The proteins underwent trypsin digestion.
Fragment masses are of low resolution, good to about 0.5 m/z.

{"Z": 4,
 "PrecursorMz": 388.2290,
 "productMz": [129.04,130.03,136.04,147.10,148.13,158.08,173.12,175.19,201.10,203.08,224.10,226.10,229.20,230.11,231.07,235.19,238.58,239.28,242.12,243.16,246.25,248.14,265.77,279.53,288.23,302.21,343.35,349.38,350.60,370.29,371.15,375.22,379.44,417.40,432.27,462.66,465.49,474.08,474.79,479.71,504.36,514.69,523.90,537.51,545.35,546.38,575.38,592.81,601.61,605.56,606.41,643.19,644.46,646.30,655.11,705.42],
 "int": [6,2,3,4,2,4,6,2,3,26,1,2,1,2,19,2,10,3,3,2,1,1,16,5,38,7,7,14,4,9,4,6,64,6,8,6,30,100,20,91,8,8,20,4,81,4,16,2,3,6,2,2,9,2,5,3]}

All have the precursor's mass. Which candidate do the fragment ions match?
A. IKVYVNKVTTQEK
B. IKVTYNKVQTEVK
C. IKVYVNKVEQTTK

Selected: C, IKVYVNKVEQTTK. Ion matches (b and y): 14 for A, 12 for B and 18 for C.

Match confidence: almost certain
Ions assigned:
- 136.04: imm. Y
- 147.10: y_1
- 231.07: y_2-NH3
- 242.12: b_2
- 349.38: y_3
- 417.40: y_7^2+
- 465.49: y_8-H2O^2+
- 474.08: y_8^2+
- 479.71: y_12^3+
- 504.36: b_4
- 523.90: y_9^2+
- 537.51: b_9^2+
- 575.38: a_5
- 605.56: y_10^2+
- 655.11: y_11^2+
- 705.42: y_6